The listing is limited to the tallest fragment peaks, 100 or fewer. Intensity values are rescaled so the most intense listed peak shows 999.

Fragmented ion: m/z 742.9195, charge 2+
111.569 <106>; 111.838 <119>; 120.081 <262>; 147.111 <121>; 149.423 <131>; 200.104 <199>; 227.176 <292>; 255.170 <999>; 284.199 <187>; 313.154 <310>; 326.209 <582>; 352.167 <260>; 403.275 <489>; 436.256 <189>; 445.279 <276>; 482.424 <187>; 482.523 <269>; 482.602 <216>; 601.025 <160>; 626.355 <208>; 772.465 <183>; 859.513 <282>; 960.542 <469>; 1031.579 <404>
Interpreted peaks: y1 +K (147.111) | y4 +NAI (445.279) | y7 +DLV (772.465) | y9 +TS (960.542) | y10 +A (1031.579) | b2 +(+27.99)-IL (255.170) | b3 +A (326.209) | b6 +QAT (626.355) | b4-18 (436.256) | a2 (227.176) | int. AQ (200.104)
Proposed peptide: (+27.99)-ILAQATSDLVNAIK
Match confidence: strong
Modifications: formylation on the N-terminus; Mass error: -0.1 ppm; Cleavages seen: 8 of 13; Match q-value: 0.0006; Protein match: Talin-1 (TLN1, Q9Y490); Residues: 828-841; Protein's organism: Homo sapiens

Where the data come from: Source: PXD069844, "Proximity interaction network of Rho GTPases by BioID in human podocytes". Biological source: Homo sapiens. Recorded for this sample: material: immortalized podocytes, streptavidin pulldown. Cleavage enzyme: trypsin. Note that the instrument was Orbitrap Fusion.